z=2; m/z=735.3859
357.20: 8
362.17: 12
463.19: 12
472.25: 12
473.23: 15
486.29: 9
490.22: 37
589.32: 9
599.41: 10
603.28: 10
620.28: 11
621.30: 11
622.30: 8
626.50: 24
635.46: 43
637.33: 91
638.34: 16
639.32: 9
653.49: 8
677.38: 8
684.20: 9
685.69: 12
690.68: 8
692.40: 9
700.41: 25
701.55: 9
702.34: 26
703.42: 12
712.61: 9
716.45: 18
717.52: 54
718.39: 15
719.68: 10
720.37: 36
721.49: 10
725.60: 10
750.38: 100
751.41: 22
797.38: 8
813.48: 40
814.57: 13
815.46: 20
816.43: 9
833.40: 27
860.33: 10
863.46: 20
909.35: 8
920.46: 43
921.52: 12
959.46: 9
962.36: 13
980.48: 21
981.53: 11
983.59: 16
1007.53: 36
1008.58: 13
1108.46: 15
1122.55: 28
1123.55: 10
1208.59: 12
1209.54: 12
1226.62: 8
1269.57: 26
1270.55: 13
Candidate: VTFDSGILFQTNK
ID confidence: confident, 99%
Other possibilities: none in contention
PTMs: none
Elemental formula: C67H104N16O21
Calculated monoisotopic mass: 1468.7562 Da
Precursor error: +0.7 ppm
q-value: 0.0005
Residues the ladder does not order: V1-T2, T11-K13
Ions assigned:
357.20: 8 [n/a]
362.17: 12 [y3]
463.19: 12 [b4]
472.25: 12 [y4-H2O]
473.23: 15 [y4-NH3]
486.29: 9 [n/a]
490.22: 37 [y4]
589.32: 9 [b6-H2O]
599.41: 10 [n/a]
603.28: 10 [n/a]
620.28: 11 [y5-NH3]
621.30: 11 [n/a]
622.30: 8 [n/a]
626.50: 24 [n/a]
635.46: 43 [y11 2+]
637.33: 91 [y5]
638.34: 16 [y5 isotope]
639.32: 9 [n/a]
653.49: 8 [n/a]
677.38: 8 [n/a]
684.20: 9 [n/a]
685.69: 12 [n/a]
690.68: 8 [n/a]
692.40: 9 [n/a]
700.41: 25 [n/a]
701.55: 9 [n/a]
702.34: 26 [b7-H2O]
703.42: 12 [b7-H2O isotope]
712.61: 9 [n/a]
716.45: 18 [n/a]
717.52: 54 [n/a]
718.39: 15 [n/a]
719.68: 10 [n/a]
720.37: 36 [b7]
721.49: 10 [b7 isotope]
725.60: 10 [n/a]
750.38: 100 [y6]
751.41: 22 [y6 isotope]
797.38: 8 [n/a]
813.48: 40 [n/a]
814.57: 13 [n/a]
815.46: 20 [b8-H2O]
816.43: 9 [b8-H2O isotope]
833.40: 27 [b8]
860.33: 10 [n/a]
863.46: 20 [y7]
909.35: 8 [n/a]
920.46: 43 [y8]
921.52: 12 [y8 isotope]
959.46: 9 [n/a]
962.36: 13 [n/a]
980.48: 21 [b9]
981.53: 11 [b9 isotope]
983.59: 16 [n/a]
1007.53: 36 [y9]
1008.58: 13 [y9 isotope]
1108.46: 15 [b10]
1122.55: 28 [y10]
1123.55: 10 [y10 isotope]
1208.59: 12 [n/a]
1209.54: 12 [n/a]
1226.62: 8 [n/a]
1269.57: 26 [y11]
1270.55: 13 [y11 isotope]

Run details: Digest: trypsin. The mass spectrometer used was LTQ Orbitrap Velos, with CID as the fragmentation method. Low-resolution MS/MS; allow 0.5 m/z on fragment masses.